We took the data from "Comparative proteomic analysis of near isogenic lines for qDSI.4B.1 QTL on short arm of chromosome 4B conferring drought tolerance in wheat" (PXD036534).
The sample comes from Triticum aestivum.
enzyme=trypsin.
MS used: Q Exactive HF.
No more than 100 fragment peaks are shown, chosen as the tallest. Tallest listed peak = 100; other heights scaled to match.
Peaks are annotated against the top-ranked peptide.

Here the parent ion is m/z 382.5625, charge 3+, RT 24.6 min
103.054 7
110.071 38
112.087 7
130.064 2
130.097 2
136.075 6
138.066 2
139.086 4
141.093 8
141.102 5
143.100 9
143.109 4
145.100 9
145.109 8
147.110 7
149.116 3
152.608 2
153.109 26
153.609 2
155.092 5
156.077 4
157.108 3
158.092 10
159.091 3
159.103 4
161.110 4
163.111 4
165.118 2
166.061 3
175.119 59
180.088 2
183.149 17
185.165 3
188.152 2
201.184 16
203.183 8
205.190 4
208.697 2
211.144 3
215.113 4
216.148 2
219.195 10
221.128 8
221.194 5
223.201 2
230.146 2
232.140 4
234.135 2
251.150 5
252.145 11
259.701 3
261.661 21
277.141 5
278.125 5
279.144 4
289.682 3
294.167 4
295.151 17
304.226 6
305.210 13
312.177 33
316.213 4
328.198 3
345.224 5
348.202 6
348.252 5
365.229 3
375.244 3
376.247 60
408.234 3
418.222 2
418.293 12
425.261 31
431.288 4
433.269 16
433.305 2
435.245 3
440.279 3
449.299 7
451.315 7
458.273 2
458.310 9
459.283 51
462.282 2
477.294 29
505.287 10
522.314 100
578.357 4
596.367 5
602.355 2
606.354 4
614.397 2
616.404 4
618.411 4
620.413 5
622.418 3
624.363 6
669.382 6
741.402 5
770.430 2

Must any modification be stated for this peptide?
Yes, it bears an iTRAQ 8-plex tag on the N-terminus.

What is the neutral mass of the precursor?
The m/z less the proton mass (1.00728), all multiplied by 3, is 1144.666 Da.

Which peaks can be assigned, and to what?
immonium H = 110.071, immonium R-NH3 = 112.087, y1-H2O+ = 157.108, y1-NH3+ = 158.092, y1+ = 175.119, int(PI-CO) = 183.149, int(PI) = 211.144, int(IH) = 251.150, y4++ = 261.661, y2-H2O+ = 294.167, y2-NH3+ = 295.151, tag ion = 305.210, y2+ = 312.177, int(PIH) = 348.202, a1+ = 348.252, b1+ = 376.247, y3-NH3+ = 408.234, y3+ = 425.261, a2+ = 449.299, b2-H2O+ = 459.283, b2+ = 477.294, y4-NH3+ = 505.287, y4+ = 522.314, a3+ = 596.367, b3-H2O+ = 606.354, b3+ = 624.363, y5+ = 669.382, y6+ = 770.430

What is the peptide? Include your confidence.
#1 (itraq8)-ATFPIHR (0.99)

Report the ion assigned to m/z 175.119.
The ion at m/z 175.119 is y1+, corresponding to the last residue (R), charge 1+.